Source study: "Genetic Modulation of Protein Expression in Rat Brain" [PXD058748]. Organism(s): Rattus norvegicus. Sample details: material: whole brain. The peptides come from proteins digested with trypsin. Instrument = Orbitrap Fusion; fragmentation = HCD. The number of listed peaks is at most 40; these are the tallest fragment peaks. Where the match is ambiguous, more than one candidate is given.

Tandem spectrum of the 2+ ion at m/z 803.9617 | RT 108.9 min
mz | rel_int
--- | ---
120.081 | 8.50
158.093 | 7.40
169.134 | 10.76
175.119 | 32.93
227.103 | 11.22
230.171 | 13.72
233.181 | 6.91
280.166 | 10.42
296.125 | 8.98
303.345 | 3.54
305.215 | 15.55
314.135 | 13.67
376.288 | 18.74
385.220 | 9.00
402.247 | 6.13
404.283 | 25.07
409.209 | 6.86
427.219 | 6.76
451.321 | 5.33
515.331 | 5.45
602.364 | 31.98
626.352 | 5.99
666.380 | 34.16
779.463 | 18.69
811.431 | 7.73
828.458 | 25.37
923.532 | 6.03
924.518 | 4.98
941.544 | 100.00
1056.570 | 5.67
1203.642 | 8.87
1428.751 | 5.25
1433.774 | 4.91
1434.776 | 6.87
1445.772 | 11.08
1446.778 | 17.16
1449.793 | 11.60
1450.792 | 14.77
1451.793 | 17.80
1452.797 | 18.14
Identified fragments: imm(F) (120.081); y1-NH3 (158.093); y1 (175.119); PE internal (227.103); PES-H2O internal (296.125); cleaved tag (305.215); PES internal (314.135); a1 (376.288); y4-NH3 (385.220); y4 (402.247); b1 (404.283); LPES internal (427.219); y5 (515.331); y6 (602.364); b3 (666.380); b4 (779.463); y8-NH3 (811.431); y8 (828.458); y9-H2O (923.532); y9-NH3 (924.518); y9 (941.544); y10 (1056.570); y11 (1203.642)
Possible peptides:
* (+304.21)-VFDLPESLGGIR (secure, 99%)
Precursor error: +2.3 ppm | Intensity explained: 71% | Order not shown by the fragments: P5-E6, G9-I11